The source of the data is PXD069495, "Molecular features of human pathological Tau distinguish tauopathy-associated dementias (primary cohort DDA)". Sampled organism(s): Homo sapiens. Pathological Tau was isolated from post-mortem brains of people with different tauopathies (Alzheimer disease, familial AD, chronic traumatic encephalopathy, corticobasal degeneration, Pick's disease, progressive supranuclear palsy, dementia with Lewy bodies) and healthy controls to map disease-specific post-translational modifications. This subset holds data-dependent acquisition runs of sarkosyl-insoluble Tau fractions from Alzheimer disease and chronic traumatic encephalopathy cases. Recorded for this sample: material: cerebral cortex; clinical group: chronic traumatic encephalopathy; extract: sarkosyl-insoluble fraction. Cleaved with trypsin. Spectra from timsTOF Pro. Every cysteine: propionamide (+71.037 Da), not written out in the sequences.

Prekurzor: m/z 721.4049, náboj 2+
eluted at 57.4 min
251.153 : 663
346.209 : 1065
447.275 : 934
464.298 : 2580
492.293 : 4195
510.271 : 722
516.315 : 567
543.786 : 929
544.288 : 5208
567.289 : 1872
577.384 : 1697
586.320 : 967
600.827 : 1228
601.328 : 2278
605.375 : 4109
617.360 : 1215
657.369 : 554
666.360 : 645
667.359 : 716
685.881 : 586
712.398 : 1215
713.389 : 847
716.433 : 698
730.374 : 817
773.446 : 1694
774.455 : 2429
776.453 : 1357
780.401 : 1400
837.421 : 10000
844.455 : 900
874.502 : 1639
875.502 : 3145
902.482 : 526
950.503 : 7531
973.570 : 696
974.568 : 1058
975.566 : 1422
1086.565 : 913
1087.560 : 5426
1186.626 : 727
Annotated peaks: [(510.271, "y4"), (567.289, "y5"), (666.360, "y6"), (780.401, "y7"), (837.421, "y8"), (950.503, "y9"), (1087.560, "y10"), (544.288, "y10²⁺"), (600.827, "y11²⁺"), (657.369, "y12²⁺"), (685.881, "y13²⁺"), (492.293, "b5"), (605.375, "b6"), (776.453, "b8"), (875.502, "b9"), (464.298, "a5"), (577.384, "a6"), (712.398, "precursor-H2O²⁺")]
Peptide call: AGILHLGNVGFTSR
Probability correct: 99%
PTMs: none | Chemical formula: C64H104N20O18 | Matched intensity: 69% | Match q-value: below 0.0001 | Species: Homo sapiens | Peptide ends: one end was not made by the enzyme | Stretches of unproven order: F11-R14